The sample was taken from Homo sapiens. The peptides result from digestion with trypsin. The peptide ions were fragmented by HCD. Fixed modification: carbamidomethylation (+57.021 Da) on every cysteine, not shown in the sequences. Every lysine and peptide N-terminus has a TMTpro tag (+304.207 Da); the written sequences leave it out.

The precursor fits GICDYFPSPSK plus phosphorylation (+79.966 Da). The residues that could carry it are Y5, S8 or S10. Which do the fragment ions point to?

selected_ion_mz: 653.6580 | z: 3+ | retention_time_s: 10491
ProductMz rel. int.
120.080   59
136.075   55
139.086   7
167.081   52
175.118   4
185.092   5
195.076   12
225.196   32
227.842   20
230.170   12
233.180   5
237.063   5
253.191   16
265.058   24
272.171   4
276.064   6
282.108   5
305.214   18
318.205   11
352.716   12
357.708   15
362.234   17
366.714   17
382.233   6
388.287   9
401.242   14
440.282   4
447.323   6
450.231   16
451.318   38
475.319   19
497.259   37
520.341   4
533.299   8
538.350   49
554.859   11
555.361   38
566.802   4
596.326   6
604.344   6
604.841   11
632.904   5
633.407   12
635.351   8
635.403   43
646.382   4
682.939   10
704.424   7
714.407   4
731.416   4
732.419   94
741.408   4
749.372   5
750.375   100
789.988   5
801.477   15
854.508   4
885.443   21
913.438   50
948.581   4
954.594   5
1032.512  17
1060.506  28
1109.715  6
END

For y(3)^2+ at 318.205, y(2) at 538.350 and y(3) at 635.403, S8 gives a match and placement on S10 gives none. With the modification on S8 there is a fit to y(5)^2+ at 450.231, b(5) at 913.438 and b(6) at 1060.506; with it on Y5 there is not. Result: site S8, GICDYFPS[Phospho]PSK.

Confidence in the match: confident
Explained peaks: 120.080 [immonium F], 136.075 [immonium Y], 167.081 [PS-18 internal], 185.092 [PS internal], 237.063 [PS[Phospho]-28 internal], 265.058 [PS[Phospho] internal], 276.064 [CD internal], 305.214 [intact tag], 318.205 [y(3)^2+], 352.716 [y(4)-98^2+], 362.234 [b(1)], 401.242 [y(5)-98^2+], 447.323 [a(2)], 450.231 [y(5)^2+], 451.318 [y(1)], 475.319 [b(2)], 520.341 [y(2)-18], 538.350 [y(2)], 635.351 [b(3)], 635.403 [y(3)], 704.424 [y(4)-98], 750.375 [b(4)], 801.477 [y(5)-98], 885.443 [a(5)], 913.438 [b(5)], 1032.512 [a(6)], 1060.506 [b(6)]